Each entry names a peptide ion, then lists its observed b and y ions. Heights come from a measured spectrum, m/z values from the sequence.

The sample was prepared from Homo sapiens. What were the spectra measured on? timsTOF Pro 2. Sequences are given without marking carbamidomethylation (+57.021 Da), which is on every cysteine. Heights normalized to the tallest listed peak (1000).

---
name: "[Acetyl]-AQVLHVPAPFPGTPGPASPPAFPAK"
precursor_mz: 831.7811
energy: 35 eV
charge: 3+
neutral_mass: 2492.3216
mass: [429.745,478.272,568.809,591.325,600.332,679.367,690.393,696.370,727.414,814.446,818.430,858.483,982.536,1039.557,1102.604,1136.610,1138.597,1357.726,1391.732]
intensity: [322,595,683,566,532,351,493,571,556,527,385,395,312,215,1000,400,444,259,278]
assignment: ["b8++","b9++","y12++","b5","b11++","b13++","b6","y15++","y7","y8","y17++","b8","y10","y11","b10","y12","b23++","b13","y15"]

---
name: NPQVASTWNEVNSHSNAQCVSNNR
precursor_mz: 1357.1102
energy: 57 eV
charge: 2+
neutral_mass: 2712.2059
mass: [439.230,698.347,877.394,948.432,998.469,1226.580,1286.565,1340.623]
intensity: [1000,882,510,882,765,745,284,706]
assignment: ["b4","b7","y7","y8","b9","b11","y11","b12"]

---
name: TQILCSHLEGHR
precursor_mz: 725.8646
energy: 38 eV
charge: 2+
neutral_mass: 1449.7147
mass: [369.199,498.242,835.417,995.448,1276.610]
intensity: [916,1000,926,895,95]
assignment: ["y3","y4","y7","y8","b11"]